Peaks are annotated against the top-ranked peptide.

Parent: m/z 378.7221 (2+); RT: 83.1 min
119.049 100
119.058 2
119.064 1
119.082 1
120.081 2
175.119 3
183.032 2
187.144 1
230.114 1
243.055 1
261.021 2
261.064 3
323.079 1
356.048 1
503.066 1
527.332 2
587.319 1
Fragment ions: y1 +R 175.119, y5 527.332, b2 +TQ 230.114
Possible identities:
  TQVVGPR, probability 90%
Calculated monoisotopic mass: 755.4290 Da | Error: +0.9 ppm | Matched intensity: 5% | Backbone bonds with an ion: 2 of 6 | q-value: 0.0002 | From protein: Deoxyguanosinetriphosphate triphosphohydrolase-like protein (dgt, P9WNY7) | Species: Mycobacterium tuberculosis | Precursor neutral mass: 755.430 Da | Order taken from the database: T1-Q2, V3-P6

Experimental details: Species: Mycobacterium tuberculosis H37Rv. The proteins had been digested by trypsin. Instrument: Orbitrap Eclipse.